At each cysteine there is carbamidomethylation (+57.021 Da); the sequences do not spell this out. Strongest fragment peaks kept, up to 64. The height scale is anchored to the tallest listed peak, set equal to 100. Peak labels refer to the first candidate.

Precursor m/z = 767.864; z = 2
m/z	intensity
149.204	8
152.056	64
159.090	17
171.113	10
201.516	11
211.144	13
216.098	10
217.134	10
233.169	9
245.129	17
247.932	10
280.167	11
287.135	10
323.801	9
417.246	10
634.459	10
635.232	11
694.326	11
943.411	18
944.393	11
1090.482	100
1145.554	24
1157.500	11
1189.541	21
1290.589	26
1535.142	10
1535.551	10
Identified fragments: 217.13 [a2], 245.13 [b2], 694.33 [y11^2+], 943.41 [y7], 1090.48 [y8], 1189.54 [y9], 1290.59 [y10]
Assignment: FPTVFDEFETFR, probability 0.90
Elemental formula: C74H99N15O21 | Share of listed intensity explained: 42% | Backbone bonds with an ion: 5 of 11 | Protein match: Pyruvate carboxylase 1 (pyc-1, O17732) | Position in protein: 1009-1020 | Measured neutral mass: 1533.713 Da | Cleavage: one end was not made by the enzyme

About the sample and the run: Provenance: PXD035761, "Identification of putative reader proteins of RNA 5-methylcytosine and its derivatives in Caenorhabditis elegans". The sample was taken from Caenorhabditis elegans. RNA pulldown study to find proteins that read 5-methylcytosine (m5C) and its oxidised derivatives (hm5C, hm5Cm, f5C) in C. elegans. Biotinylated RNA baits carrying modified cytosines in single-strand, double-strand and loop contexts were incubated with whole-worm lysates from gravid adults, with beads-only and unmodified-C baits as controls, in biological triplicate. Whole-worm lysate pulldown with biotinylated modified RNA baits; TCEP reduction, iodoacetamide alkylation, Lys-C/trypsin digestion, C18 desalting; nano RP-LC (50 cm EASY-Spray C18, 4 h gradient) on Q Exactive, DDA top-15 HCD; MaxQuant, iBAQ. Conditions of this sample: material: whole worm lysate, RNA bait pulldown; time: gravid adult; medium: NGM plates with E. coli HB101. Protein digestion was performed with trypsin. Data were collected on Q Exactive. Fragment peaks have been charge-reduced to 1+ wherever their charge could be determined.